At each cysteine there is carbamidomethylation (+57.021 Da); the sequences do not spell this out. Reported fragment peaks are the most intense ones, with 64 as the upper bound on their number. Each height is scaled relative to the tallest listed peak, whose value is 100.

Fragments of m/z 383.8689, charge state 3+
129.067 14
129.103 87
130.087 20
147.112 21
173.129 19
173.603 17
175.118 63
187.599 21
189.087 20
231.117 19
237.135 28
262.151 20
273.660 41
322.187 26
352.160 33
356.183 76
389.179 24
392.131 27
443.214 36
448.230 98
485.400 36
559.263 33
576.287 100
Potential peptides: {"HVHSIQWSR": "99%"}
Monoisotopic mass: 1148.5839 Da
Matched intensity: 56%
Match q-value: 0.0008
Protein: Mitogen-activated protein kinase kinase kinase 20 (MAP3K20, Q9NYL2)
Position in protein: 528-536
Protein's organism: Homo sapiens
Precursor neutral mass: 1148.585 Da
Fragment ions: y1 at 175.118, y2 at 262.151, y3 at 448.230, y4 at 576.287, b2 at 237.135, b3^2+ at 187.599, b4^2+ at 231.117, y4-NH3 at 559.263, b3-H2O at 356.183, b4-H2O at 443.214

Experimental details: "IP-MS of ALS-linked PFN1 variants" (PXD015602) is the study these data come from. This one is from Homo sapiens. Sample details: extract: immunoprecipitation of PFN1. The proteins had been digested by trypsin. Acquisition: HCD on Q Exactive.